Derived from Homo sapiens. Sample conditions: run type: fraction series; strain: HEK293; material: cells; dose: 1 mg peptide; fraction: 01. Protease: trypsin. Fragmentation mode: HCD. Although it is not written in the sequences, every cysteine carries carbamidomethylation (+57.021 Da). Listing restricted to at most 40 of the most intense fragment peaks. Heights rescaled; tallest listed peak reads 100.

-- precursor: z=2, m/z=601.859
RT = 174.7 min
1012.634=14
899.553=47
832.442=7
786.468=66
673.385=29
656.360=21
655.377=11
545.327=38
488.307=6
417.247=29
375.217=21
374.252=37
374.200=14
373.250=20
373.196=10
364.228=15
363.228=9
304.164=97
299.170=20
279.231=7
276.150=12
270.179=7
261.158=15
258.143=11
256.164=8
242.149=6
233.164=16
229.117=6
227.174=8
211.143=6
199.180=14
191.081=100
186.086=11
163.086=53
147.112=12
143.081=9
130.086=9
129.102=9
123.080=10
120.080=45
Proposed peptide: (+43.01)-FLLLQGLVEK
ID confidence: 0.99
Modifications: carbamylation on the N-terminus | Elemental formula: C57H95N13O15 | Calculated monoisotopic mass: 1201.7071 Da | Share of listed intensity explained: 76% | Bond coverage: 7 of 9 | Taxon: Homo sapiens | Observed mass: 1201.703 Da
Fragment matches: y1 at 147.112, y4 at 488.307, y5 at 545.327, y6 at 673.385, y7 at 786.468, y8 at 899.553, y9 at 1012.634, b1 at 191.081, b2 at 304.164, b3 at 417.247, y1-H2O at 129.102, y1-NH3 at 130.086, y2-H2O at 258.143, y6-H2O at 655.377, y6-NH3 at 656.360, a1 at 163.086, internal QG at 186.086, internal LL-CO at 199.180, internal LL at 227.174, internal VE at 229.117, internal LQ at 242.149, internal GLV at 270.179, internal LQG at 299.170, immonium F at 120.080